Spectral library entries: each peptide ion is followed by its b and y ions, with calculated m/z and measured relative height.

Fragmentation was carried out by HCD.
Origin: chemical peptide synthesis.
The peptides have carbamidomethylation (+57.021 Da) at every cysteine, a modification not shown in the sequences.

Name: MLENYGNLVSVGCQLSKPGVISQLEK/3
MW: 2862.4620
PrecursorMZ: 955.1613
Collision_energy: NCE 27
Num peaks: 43
147.113 6 y1
245.132 44 b2
276.155 7 y2
374.174 23 b3
389.239 7 y3
485.782 2 y9^2+
488.217 16 b4
517.298 2 y4
549.830 4 y10^2+
593.346 3 y11^2+
604.330 14 y5
649.888 2 y12^2+
651.281 22 b5
708.302 3 b6
713.917 2 y13^2+
717.414 8 y6
793.932 7 y14^2+
822.345 3 b7
822.443 45 y15^2+
871.977 20 y16^2+
873.504 4 y8
915.493 100 y17^2+
935.429 10 b8
965.027 65 y18^2+
970.557 65 y9
1021.569 26 y19^2+
1034.498 5 b9
1078.591 20 y20^2+
1098.652 7 y10
1107.102 96 y21^2+
1185.684 15 y11
1188.633 32 y22^2+
1238.122 4 b23^2+
1245.655 28 y23^2+
1294.664 1 b24^2+
1298.768 6 y12
1310.176 21 y24^2+
1366.718 2 y25^2+
1426.826 2 y13
1586.857 1 y14
1643.879 9 y15
1742.947 2 y16
1829.979 4 y17

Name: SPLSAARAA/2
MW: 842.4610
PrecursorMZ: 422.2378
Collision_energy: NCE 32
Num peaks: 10
185.092 23 b2
298.176 6 b3
317.193 2 y3
378.722 12 y8^2+
385.208 2 b4
388.230 8 y4
459.267 21 y5
546.299 100 y6
659.383 55 y7
756.436 3 y8

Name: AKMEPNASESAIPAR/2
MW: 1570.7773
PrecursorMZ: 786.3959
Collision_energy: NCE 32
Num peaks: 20
175.119 4 y1
200.139 14 b2
331.180 9 b3
343.209 23 y3
456.293 3 y4
460.222 18 b4
527.330 2 y5
556.788 12 y11^2+
614.362 9 y6
742.355 3 b7
743.405 6 y7
750.877 6 y14^2+
830.437 11 y8
901.474 6 y9
1015.517 6 y10
1112.569 100 y11
1116.499 2 b11
1229.583 5 b12
1241.612 15 y12
1372.653 17 y13

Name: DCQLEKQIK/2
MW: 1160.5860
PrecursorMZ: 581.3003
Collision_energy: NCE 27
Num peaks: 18
147.113 37 y1
260.197 14 y2
276.065 36 b2
388.255 11 y3
404.123 29 b3
443.771 12 y7^2+
451.705 6 b7^2+
508.247 2 b8^2+
516.350 30 y4
517.208 16 b4
523.787 100 y8^2+
645.393 33 y5
646.250 13 b5
758.477 43 y6
774.345 5 b6
886.536 29 y7
902.404 24 b7
1015.488 27 b8

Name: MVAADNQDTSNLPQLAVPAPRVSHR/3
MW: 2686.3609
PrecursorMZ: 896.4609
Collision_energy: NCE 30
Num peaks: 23
175.119 21 y1
231.116 33 b2
302.153 29 b3
373.190 3 b4
376.220 2 y6^2+
460.265 51 y8^2+
488.217 6 b5
509.799 17 y9^2+
545.317 13 y10^2+
601.859 7 y11^2+
602.260 3 b6
714.415 100 y13^2+
770.957 17 y14^2+
827.979 20 y15^2+
871.495 35 y16^2+
919.522 6 y8
922.018 65 y17^2+
979.532 58 y18^2+
1043.561 26 y19^2+
1100.583 47 y20^2+
1158.096 32 y21^2+
1193.615 25 y22^2+
1229.133 41 y23^2+

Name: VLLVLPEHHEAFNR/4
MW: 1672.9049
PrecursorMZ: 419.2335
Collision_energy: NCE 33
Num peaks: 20
175.119 8 y1
213.160 50 b2
289.162 4 y2
326.244 19 b3
379.513 8 y9^3+
387.188 21 y6^2+
425.312 2 b4
436.230 7 y3
455.718 54 y7^2+
507.267 21 y4
520.239 8 y8^2+
568.765 100 y9^2+
625.307 34 y10^2+
636.310 32 y5
674.841 5 y11^2+
731.383 1 y12^2+
773.369 43 y6
910.428 11 y7
1039.470 5 y8
1136.523 9 y9

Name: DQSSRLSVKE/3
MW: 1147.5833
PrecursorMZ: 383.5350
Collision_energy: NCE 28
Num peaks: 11
148.060 24 y1
231.632 2 y4^2+
244.093 19 b2
276.155 27 y2
366.224 3 y6^2+
375.224 9 y3
409.740 29 y7^2+
453.256 100 y8^2+
462.256 11 y4
517.285 3 y9^2+
575.340 2 y5

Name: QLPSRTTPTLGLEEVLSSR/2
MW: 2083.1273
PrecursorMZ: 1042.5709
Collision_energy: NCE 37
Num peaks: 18
175.119 90 y1
242.150 30 b2
262.151 20 y2
349.183 20 y3
462.267 20 y4
561.336 50 y5
690.378 40 y6
819.421 20 y7
922.000 40 y17^2+
989.526 40 y9
1095.616 20 b10
1102.610 20 y10
1300.711 100 y12
1394.764 30 b13
1401.758 20 y13
1502.806 30 y14
1523.806 30 b14
1910.023 20 b18